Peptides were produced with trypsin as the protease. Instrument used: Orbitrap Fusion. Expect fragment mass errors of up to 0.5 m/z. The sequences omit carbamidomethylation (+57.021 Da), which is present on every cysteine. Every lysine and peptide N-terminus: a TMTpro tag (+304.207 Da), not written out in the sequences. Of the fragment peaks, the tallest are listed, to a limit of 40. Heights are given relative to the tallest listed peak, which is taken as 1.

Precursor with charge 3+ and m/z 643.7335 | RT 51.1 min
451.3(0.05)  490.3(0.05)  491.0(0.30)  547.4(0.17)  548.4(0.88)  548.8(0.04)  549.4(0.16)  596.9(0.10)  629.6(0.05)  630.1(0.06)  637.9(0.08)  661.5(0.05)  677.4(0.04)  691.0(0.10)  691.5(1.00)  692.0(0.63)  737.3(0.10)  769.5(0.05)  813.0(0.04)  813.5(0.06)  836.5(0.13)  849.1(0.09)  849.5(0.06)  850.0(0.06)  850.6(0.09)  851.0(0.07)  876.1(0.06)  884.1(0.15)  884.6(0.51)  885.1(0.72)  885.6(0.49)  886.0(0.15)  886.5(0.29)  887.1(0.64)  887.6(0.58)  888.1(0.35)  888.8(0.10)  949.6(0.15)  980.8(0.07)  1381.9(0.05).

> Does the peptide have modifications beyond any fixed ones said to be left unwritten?
No.

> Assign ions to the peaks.
y2 +PK at 548.4, y3 +K at 980.8, y3 2+ at 491.0, y4 2+ +I at 547.4, y5 2+ +V at 596.9, y6 2+ +E at 661.5, y8 2+ +SE at 769.5, b4 at 737.3, b5 +V at 836.5, b6 +I at 949.6, b7 +K at 1381.9, b7 2+ at 691.5, prec-H2O 3+ at 637.9

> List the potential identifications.
SSEEVIKPK
Probability correct: 0.99

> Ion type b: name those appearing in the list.
b4, b5, b6 and b7.

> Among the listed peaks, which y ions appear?
y2, y3, y4, y5, y6 and y8.

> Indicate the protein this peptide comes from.
Thioredoxin domain-containing protein 2 (TXNDC2, A0A5F8A4P9), residues 137 to 145.

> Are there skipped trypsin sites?
There are none.